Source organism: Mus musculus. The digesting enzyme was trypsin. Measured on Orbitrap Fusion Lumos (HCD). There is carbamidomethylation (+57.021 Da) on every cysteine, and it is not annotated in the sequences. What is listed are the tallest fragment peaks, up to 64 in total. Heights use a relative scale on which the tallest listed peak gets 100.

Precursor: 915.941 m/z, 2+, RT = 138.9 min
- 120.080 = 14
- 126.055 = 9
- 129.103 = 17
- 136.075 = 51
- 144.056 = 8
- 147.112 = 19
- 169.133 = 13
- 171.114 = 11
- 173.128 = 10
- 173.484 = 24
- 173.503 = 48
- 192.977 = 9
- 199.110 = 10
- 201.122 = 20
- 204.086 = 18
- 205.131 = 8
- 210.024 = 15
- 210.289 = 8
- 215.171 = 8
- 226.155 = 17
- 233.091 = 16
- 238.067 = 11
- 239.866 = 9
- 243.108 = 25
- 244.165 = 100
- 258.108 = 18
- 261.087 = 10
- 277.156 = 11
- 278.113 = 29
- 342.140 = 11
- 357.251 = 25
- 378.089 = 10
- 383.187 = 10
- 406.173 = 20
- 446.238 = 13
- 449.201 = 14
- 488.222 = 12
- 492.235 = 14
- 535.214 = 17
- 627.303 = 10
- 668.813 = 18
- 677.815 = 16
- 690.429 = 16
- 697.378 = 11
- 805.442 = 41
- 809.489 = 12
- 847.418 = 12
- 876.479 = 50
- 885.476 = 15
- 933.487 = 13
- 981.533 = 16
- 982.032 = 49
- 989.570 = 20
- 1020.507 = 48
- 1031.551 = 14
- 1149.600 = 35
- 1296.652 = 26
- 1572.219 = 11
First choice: YNQEFCLAN[+0.9840]GYLLPK, 98%
Elemental formula: C84H123N19O25S | Calculated monoisotopic mass: 1829.8658 Da | Share of listed intensity explained: 50% | Cleavages seen: 11 of 14 | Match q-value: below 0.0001 | Protein: Interferon inducible GTPase 1C (Iigp1c, Q3UED7) | Neutral mass: 1829.867 Da
Matched peaks: immonium F at 120.080; y(1)-H2O+ at 129.103; immonium Y at 136.075; y(1)+ at 147.112; y(2)-H2O+ at 226.155; internal-NQ at 243.108; y(2)+ at 244.165; internal-QE at 258.108; b(2)-NH3+ at 261.087; internal-YL at 277.156; b(2)+ at 278.113; y(3)+ at 357.251; b(3)+ at 406.173; internal-N[+0.9840]GYL at 449.201; b(4)+ at 535.214; y(6)+ at 690.429; y(7)+ at 805.442; y(8)+ at 876.479; y(9)+ at 989.570; y(10)+ at 1149.600; y(11)+ at 1296.652